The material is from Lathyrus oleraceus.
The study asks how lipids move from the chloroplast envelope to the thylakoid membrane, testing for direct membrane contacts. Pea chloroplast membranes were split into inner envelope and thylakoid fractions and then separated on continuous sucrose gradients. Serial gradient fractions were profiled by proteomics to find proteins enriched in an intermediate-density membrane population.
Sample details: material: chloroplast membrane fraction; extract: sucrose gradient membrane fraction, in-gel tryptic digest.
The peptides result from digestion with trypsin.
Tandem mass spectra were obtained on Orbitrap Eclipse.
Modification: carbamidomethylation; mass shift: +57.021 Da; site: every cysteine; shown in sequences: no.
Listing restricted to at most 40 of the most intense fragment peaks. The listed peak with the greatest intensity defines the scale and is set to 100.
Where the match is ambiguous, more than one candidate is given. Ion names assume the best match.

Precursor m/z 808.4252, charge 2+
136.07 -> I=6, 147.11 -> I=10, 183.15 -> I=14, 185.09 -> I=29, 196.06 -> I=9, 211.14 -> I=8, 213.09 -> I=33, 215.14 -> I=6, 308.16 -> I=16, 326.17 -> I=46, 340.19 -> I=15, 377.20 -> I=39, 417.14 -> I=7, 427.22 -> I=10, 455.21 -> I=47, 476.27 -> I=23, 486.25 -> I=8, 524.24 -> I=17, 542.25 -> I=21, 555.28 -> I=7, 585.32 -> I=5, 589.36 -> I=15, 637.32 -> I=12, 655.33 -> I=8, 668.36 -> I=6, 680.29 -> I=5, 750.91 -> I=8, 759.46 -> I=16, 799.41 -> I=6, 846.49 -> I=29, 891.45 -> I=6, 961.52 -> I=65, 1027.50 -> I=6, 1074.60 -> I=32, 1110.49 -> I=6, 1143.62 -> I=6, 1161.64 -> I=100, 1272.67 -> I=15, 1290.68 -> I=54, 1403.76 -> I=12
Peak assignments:
147.11  y1
377.20  y3
476.27  y4
589.36  y5
759.46  y7
846.49  y8
961.52  y9
1074.60  y10
1161.64  y11
1290.68  y12
1403.76  y13
750.91  y14++
213.09  b2
326.17  b3
455.21  b4
542.25  b5
655.33  b6
1027.50  b10
1143.62  y11-H2O
1272.67  y12-H2O
308.16  b3-H2O
524.24  b5-H2O
637.32  b6-H2O
185.09  a2
427.22  a4
799.41  prec-H2O++
183.15  internal PL-CO
211.14  internal PL
340.19  internal PLE
Sequence: DPLESIDSGLLVTEK (prob. 99%)
Mods: none
Precursor error: +0.4 ppm
Explained intensity: 91%
Neutral mass: 1614.836 Da